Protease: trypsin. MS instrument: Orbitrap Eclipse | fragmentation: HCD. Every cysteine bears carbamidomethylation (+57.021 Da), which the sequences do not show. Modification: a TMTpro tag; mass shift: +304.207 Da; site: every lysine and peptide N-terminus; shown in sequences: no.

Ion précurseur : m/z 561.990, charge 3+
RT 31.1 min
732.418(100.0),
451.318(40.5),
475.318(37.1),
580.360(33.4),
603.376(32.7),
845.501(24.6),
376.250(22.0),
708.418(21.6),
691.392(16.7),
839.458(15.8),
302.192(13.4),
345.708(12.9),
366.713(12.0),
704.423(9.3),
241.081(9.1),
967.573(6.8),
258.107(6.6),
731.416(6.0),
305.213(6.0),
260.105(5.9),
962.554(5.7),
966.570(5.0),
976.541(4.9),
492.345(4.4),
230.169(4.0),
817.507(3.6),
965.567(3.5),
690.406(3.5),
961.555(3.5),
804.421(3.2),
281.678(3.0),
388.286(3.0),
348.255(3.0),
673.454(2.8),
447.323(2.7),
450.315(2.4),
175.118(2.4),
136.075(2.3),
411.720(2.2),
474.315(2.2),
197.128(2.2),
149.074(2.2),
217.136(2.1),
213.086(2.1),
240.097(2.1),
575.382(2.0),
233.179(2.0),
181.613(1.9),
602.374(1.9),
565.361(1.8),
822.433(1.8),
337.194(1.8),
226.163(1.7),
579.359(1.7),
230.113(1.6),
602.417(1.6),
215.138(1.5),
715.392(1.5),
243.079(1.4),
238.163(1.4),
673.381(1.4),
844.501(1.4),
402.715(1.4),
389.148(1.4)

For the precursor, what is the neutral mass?
Taking the proton mass 1.00728 off the m/z and then multiplying by 3 gives 1682.948 Da.

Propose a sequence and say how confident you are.
AVQEIMQEK (0.99)

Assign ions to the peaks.
ion	m/z
y1	451.318
y1++	226.163
y2	580.360
y3	708.418
y4	839.458
b1	376.250
b2	475.318
b3	603.376
b4	732.418
b5	845.501
b6	976.541
y2-H2O++	281.678
y3-H2O	690.406
y3-NH3	691.392
y3-H2O++	345.708
y4-NH3	822.433
y4-NH3++	411.720
b4-NH3	715.392
a1	348.255
a2	447.323
a3	575.382
a4	704.423
a5	817.507
internal-QE-CO	230.113
internal-QE-H2O	240.097
internal-QE	258.107
internal-MQ	260.105
internal-MQE	389.148
intact tag	305.213

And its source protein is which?
Trifunctional purine biosynthetic protein adenosine-3 (GART, P22102), residues 170 to 178.

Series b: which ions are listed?
b1, b2, b3, b4, b5 and b6.